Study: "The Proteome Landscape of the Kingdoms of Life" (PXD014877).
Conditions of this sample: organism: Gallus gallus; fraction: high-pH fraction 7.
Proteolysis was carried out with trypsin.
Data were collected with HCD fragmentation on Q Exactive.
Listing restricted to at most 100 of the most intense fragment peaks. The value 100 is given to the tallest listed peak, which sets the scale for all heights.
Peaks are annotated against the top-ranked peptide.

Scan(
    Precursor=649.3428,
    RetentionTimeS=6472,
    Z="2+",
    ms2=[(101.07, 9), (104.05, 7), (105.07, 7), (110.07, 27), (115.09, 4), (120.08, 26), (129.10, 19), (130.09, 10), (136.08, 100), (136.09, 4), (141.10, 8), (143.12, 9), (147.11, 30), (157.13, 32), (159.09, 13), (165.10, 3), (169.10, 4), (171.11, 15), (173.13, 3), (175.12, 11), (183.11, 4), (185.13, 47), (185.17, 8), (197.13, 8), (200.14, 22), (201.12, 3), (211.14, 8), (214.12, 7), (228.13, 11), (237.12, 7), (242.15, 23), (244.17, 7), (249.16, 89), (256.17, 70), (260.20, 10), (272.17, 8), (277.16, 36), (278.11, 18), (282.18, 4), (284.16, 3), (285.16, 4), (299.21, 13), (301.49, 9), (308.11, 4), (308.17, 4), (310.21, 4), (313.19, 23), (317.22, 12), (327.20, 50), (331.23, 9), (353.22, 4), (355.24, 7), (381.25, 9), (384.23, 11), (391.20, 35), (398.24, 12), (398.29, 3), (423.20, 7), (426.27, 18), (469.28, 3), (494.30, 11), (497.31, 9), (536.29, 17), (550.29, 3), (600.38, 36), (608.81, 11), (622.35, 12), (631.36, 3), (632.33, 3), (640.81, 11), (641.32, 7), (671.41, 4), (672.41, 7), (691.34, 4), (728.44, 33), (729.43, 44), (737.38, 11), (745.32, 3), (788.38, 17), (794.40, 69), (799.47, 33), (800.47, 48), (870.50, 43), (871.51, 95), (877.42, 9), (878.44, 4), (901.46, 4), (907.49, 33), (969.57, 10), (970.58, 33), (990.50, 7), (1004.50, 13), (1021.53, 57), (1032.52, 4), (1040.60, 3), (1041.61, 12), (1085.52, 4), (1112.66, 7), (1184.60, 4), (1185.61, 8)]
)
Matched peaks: y1+ +K 147.11 | y2+ +L 260.20 | y3+ +A 331.23 | y4+ +Y 494.30 | y5+ +Q 622.35 | y6+ +D 737.38 | y7+ +G 794.40 | y8+ +L 907.49 | y9+ +N 1021.53 | y10+ +Y 1184.60 | b2+ +LY 277.16 | b3+ +N 391.20 | y1-H2O+ 129.10 | y1-NH3+ 130.09 | y9-NH3+ 1004.50 | a2+ 249.16 | int. NLG 285.16 | Imm-Q 101.07 | Imm-Y 136.08
Peptide call: LYNLGDQYALK, probability 0.99
Mods: none
Chemical formula: C60H92N14O18
Mass error: -0.3 ppm
Cleavages seen: 10 of 10
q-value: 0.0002
Neutral mass: 1296.671 Da
Order not shown by the fragments: none